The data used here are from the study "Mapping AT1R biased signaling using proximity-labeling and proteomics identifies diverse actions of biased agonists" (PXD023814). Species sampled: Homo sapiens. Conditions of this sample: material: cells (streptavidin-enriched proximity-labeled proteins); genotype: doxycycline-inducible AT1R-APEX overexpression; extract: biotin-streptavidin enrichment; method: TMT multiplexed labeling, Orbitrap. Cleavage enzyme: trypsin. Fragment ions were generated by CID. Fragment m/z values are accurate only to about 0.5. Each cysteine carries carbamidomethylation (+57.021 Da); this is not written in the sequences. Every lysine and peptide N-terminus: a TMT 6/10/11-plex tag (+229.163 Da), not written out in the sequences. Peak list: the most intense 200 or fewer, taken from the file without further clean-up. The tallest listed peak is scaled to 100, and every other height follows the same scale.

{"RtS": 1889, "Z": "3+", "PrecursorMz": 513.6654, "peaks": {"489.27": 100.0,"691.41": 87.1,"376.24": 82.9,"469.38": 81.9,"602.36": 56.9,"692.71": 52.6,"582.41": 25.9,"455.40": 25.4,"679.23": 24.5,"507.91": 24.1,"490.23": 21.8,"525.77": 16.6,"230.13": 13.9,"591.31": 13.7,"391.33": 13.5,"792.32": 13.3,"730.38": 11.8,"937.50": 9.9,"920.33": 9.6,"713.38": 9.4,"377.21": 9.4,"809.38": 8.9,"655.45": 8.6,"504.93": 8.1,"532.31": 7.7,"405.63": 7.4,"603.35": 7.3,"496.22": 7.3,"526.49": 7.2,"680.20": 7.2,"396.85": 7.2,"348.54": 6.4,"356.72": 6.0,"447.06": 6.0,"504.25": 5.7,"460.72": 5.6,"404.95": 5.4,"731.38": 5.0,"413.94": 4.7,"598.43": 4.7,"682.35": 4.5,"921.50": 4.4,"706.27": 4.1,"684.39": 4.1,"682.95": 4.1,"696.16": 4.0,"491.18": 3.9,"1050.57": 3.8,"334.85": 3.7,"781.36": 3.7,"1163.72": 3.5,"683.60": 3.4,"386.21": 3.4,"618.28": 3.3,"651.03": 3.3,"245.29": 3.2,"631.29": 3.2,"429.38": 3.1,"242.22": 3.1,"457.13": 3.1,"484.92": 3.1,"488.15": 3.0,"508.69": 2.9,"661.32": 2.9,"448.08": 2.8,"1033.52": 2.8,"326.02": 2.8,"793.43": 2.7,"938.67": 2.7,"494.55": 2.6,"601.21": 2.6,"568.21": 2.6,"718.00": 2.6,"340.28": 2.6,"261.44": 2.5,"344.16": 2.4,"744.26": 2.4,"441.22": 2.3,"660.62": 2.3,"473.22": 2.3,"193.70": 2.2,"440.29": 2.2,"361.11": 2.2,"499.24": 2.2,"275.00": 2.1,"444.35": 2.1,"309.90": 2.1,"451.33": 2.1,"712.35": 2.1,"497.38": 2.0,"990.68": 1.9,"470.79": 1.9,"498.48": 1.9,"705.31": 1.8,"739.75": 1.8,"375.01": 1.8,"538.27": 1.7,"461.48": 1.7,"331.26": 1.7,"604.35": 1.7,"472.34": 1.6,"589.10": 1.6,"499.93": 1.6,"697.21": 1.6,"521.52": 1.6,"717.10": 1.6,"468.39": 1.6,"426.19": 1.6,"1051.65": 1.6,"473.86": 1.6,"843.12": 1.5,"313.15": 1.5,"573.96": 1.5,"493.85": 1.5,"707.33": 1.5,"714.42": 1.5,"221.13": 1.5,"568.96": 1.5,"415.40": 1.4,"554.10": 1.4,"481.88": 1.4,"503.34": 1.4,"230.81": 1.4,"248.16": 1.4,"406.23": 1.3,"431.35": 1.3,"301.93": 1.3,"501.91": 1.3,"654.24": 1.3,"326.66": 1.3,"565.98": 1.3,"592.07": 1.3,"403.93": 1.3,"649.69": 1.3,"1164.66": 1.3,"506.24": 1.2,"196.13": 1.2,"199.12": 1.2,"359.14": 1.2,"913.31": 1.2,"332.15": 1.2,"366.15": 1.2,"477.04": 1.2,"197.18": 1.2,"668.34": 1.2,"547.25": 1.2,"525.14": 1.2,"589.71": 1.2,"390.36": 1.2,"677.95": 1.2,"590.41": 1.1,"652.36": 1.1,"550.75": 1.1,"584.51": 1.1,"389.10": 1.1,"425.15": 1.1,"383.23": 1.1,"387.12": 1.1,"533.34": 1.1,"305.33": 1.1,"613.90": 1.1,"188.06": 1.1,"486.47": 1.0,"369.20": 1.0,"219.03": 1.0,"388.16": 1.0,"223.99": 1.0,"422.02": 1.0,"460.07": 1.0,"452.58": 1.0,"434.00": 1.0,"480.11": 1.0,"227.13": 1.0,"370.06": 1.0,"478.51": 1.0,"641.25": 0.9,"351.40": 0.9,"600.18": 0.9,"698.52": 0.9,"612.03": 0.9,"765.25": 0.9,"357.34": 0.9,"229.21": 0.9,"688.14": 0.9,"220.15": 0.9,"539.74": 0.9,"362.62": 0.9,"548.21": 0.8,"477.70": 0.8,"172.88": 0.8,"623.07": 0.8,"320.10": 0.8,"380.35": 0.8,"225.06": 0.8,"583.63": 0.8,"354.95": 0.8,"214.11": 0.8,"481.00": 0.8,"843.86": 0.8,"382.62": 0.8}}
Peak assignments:
m/z 376.24: y1 +K
m/z 489.27: y2 +L
m/z 602.36: y3 +L
m/z 730.38: y4 +Q
m/z 386.21: b1 +R
m/z 809.38: b4 +YFL
m/z 937.50: b5 +Q
m/z 469.38: b5²⁺
m/z 1050.57: b6 +L
m/z 525.77: b6²⁺
m/z 1163.72: b7 +L
m/z 582.41: b7²⁺
m/z 713.38: y4-NH3
m/z 679.23: b3-NH3
m/z 507.91: p-H2O³⁺
m/z 377.21: y1 iso1
m/z 387.12: b1 iso1
m/z 490.23: y2 iso1
m/z 603.35: y3 iso1
m/z 680.20: b3-NH3 iso1
m/z 714.42: y4-NH3 iso1
m/z 731.38: y4 iso1
m/z 938.67: b5 iso1
m/z 1051.65: b6 iso1
m/z 1164.66: b7 iso1
Call: RYFLQLLK
How sure: 99%
Other possibilities: none close
Molecular formula: C69[13C]8H125N15[15N]2O15
Calculated monoisotopic mass: 1537.9750 Da
Precursor mass error: -0.4 ppm
Bond coverage: 5 of 7
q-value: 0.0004
Protein: Type-1 angiotensin II receptor (AGTR1, P30556)
Location: 311-318
Residues whose order the peaks leave open: Y2-L4